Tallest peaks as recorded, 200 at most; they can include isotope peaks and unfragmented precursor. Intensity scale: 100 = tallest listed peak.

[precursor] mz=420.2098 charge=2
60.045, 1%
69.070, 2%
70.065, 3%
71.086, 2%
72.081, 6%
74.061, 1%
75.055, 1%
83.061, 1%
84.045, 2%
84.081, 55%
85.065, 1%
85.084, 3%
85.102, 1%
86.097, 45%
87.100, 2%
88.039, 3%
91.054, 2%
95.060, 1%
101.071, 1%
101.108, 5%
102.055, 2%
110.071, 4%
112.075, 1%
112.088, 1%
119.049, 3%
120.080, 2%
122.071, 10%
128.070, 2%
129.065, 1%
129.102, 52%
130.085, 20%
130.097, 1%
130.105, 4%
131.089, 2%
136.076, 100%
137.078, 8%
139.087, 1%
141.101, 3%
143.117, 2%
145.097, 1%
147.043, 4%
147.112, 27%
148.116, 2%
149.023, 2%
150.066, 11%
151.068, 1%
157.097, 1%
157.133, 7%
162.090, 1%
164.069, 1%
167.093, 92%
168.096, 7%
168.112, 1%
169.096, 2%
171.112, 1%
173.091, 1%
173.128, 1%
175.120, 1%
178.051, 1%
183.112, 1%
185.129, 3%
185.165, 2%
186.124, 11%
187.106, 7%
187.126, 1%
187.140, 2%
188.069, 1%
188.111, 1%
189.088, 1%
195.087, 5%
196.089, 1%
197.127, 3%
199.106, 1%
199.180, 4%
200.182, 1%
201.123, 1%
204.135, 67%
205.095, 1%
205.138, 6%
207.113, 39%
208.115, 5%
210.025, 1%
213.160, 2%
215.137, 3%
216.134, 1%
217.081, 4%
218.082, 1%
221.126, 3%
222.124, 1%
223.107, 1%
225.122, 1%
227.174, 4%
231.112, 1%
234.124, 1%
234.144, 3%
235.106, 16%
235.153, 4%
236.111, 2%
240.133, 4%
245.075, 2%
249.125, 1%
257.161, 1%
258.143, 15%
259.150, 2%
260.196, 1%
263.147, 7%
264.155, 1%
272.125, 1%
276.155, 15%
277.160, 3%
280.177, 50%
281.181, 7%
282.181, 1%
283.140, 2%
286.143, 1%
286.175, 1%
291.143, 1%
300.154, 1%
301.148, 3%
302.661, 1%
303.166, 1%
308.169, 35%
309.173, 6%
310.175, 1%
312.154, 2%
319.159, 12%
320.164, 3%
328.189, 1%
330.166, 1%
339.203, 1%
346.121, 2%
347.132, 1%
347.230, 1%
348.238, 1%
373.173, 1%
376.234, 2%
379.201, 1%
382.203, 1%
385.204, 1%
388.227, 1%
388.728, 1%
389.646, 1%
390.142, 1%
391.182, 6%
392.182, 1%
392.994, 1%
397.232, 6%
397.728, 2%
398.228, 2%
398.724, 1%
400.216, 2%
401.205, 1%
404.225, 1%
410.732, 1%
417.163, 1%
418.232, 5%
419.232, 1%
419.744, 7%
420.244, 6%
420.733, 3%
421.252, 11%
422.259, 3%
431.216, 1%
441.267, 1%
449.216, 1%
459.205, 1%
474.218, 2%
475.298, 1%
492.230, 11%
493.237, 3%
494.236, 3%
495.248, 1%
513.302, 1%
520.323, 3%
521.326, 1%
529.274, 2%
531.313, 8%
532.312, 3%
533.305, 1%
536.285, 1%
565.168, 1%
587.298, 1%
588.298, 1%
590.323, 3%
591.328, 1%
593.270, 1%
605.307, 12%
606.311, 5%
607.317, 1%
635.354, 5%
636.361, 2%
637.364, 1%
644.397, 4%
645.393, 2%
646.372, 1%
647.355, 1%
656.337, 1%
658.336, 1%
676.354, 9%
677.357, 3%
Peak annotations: 147.112: y1 +K, 276.155: y2 +E, 391.182: y3 +D, 492.230: y4 +T, 605.307: y5 +I, 676.354: y6 +A, 235.106: b2 +YA, 129.102: y1-H2O, 130.085: y1-NH3, 258.143: y2-H2O, 373.173: y3-H2O, 474.218: y4-H2O, 587.298: y5-H2O, 658.336: y6-H2O, 330.166: y6-NH3++, 207.113: a2, 286.175: int. AIT, 346.121: int. TDE, 401.205: int. AITD, 459.205: int. ITDE, 74.061: imm. T, 84.045: imm. E-H2O, 84.081: imm. K-NH3, 86.097: imm. L/I, 88.039: imm. D, 101.108: imm. K, 102.055: imm. E, 136.076: imm. Y, 85.084: imm. K-NH3 M+1, 87.100: imm. L/I M+1, 130.105: y1-H2O M+1, 131.089: y1-NH3 M+1, 137.078: imm. Y M+1, 148.116: y1 M+1, 208.115: a2 M+1, 236.111: b2 M+1, 277.160: y2 M+1, 392.182: y3 M+1, 493.237: y4 M+1, 588.298: y5-H2O M+1, 606.311: y5 M+1, 607.317: y5 M+2, 677.357: y6 M+1
Proposed sequence: YAITDEK, 99%
Mods: none
Formula: C37H58N8O14
Monoisotopic mass: 838.4072 Da
Intensity explained: 46%
Bond coverage: 6 of 6
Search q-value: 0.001
Protein: Nucleolar complex protein 2 (NOC2, P39744)
Residues: 223-229
Protein's organism: Saccharomyces cerevisiae
Order not fixed by the main ion series: none

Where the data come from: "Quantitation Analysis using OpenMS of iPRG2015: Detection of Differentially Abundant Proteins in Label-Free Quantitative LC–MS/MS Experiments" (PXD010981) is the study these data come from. Organism of origin: Saccharomyces cerevisiae. Recorded for this sample: strain: S288c (ATCC 204508); material: tryptic digest of whole cells with spiked-in protein digests; spike-in mixture: sample 1. The digesting enzyme was trypsin. Spectra from Q Exactive, fragmentation method HCD.